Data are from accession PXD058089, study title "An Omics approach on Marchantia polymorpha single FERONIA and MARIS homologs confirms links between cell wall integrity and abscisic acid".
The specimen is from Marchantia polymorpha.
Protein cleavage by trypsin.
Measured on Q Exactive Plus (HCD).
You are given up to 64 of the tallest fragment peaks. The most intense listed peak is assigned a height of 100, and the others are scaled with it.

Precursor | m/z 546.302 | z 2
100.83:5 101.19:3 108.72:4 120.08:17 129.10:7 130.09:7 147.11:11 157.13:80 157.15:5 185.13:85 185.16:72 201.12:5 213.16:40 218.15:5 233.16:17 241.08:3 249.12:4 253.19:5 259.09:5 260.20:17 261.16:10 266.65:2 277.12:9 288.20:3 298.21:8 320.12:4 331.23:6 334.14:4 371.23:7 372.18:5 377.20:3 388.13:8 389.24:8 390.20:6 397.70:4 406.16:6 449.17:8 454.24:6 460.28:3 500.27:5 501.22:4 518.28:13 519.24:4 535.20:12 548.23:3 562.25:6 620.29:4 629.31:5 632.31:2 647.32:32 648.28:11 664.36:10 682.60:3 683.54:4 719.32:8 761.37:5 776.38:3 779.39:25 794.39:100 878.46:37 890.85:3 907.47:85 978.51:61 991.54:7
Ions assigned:
147.11,y1
260.20,y2
389.24,y3
518.28,y4
647.32,y5
794.39,y6
397.70,y6^2
907.47,y7
454.24,y7^2
978.51,y8
185.13,b2
298.21,b3
129.10,y1-18
130.09,y1-17
371.23,y3-18
500.27,y4-18
629.31,y5-18
776.38,y6-18
157.13,a2
233.16,internal IF-28
241.08,internal EE-18
249.12,internal FE-28
259.09,internal EE
261.16,internal IF
277.12,internal FE
388.13,internal EEE
390.20,internal IFE
406.16,internal FEE
501.22,internal EEEL
519.24,internal IFEE
535.20,internal FEEE
120.08,F immonium
Ranking:
1. IAIFEEELK (confidence 0.99)
Modifications: none; Molecular formula: C51H82N10O16; Intensity explained: 68%; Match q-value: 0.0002; Observed mass: 1090.589 Da; Residues the ladder does not order: none
Likely also present: VLVDGFEIAK, 2+, precursor 545.81. Ions: b2 213.16, y2 218.15, y3 331.23, y4 460.28, y6 664.36, y7 779.39, y8 878.46, y9 991.54